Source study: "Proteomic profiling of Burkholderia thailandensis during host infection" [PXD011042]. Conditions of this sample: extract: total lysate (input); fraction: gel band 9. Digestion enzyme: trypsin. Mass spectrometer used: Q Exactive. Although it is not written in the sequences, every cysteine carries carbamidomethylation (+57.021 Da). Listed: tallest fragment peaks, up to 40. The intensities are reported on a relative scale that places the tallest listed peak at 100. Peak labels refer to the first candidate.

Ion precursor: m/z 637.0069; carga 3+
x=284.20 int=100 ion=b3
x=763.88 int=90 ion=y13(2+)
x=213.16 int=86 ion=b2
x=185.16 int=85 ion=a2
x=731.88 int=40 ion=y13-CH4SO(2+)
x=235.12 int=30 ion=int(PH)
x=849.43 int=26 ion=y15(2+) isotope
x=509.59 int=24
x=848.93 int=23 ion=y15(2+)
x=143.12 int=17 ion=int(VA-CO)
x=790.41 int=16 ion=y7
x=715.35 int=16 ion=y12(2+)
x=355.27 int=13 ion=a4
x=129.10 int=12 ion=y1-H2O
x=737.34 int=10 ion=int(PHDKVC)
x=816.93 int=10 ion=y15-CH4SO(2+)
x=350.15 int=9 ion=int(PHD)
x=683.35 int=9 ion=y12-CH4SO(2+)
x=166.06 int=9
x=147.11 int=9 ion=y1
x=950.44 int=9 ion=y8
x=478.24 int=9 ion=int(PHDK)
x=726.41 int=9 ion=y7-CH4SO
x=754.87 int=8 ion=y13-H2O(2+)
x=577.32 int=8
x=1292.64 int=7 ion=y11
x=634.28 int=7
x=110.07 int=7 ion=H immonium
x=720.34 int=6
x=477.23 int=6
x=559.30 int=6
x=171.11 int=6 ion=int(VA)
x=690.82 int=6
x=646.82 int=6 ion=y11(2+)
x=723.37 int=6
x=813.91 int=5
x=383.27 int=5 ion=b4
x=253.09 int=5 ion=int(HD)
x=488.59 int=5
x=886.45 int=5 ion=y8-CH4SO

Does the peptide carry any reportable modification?
Yes, specifically oxidation on M12.

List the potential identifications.
LVAVPHDKVCPM(+15.99)TANIK
Certainty: near certain
Competing matches: none found

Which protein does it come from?
Inorganic pyrophosphatase (ppa, A0AAW9D400, Burkholderia thailandensis), residues 106 to 122.

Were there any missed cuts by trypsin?
Number missed: 1, directly after K8.

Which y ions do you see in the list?
y1, y7, y8, y11, y12, y13 and y15.

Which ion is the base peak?
The peak at m/z 284.20 is the ion b3, which here means the first 3 residues (LVA), charge 1+.